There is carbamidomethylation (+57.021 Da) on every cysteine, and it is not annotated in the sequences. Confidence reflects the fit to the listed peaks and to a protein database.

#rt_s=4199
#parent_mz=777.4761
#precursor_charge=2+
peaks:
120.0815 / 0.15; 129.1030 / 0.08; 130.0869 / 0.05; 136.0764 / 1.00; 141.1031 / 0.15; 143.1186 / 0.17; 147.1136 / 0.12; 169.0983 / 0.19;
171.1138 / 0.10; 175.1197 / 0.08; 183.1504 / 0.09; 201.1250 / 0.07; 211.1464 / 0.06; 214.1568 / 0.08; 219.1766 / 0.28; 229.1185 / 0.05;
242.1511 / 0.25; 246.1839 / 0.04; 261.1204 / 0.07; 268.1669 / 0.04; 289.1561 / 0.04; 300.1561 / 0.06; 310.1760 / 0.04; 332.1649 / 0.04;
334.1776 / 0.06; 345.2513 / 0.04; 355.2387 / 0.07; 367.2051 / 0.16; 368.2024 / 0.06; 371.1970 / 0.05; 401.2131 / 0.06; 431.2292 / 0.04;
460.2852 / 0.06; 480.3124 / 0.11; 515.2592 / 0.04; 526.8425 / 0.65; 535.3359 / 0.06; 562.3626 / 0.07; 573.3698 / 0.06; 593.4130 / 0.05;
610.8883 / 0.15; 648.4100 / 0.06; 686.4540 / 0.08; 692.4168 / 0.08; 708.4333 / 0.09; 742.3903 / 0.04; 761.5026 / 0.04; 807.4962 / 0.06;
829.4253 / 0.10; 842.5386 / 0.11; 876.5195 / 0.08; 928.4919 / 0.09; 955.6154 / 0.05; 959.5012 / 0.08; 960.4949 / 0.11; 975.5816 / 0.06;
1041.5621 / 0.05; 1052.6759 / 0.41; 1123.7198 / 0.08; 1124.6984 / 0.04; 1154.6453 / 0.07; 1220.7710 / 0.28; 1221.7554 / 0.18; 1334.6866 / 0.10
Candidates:
1. GLYPAPLK(fo)IIDVVK (0.90)
Formula: C75H124N16O19 | Monoisotopic mass: 1552.9229 Da | Precursor error: +9.5 ppm | Share of listed intensity explained: 62% | Protein match: Trifunctional enzyme subunit alpha, mitochondrial (HADHA, P40939) | Location: 296-309 | Observed mass: 1552.938 Da | Stretches of unproven order: G1-L2
Annotation: 129.1030 [y1-H2O], 130.0869 [y1-NH3], 136.0764 [imm Y], 141.1031 [int(PA-CO)], 143.1186 [a2], 147.1136 [y1], 169.0983 [int(PA)], 171.1138 [b2], 183.1504 [int(PL-CO)], 201.1250 [int(ID-CO)], 211.1464 [int(PL)], 229.1185 [int(ID)], 246.1839 [y2], 332.1649 [int(YPA)], 334.1776 [b3], 345.2513 [y3], 431.2292 [b4], 460.2852 [y4], 526.8425 [y9++], 562.3626 [y10++], 573.3698 [y5], 610.8883 [y11++], 648.4100 [int(PAPLK(fo)I)], 686.4540 [y6], 692.4168 [y12++], 708.4333 [int(PLK(fo)IID)], 842.5386 [y7], 955.6154 [y8], 1052.6759 [y9], 1123.7198 [y10], 1220.7710 [y11]

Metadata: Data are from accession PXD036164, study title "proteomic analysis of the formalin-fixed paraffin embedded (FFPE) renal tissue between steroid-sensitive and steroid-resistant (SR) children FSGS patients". Sample species: Homo sapiens. Cleaved with trypsin. The instrument was Q Exactive HF, and the fragmentation method was HCD.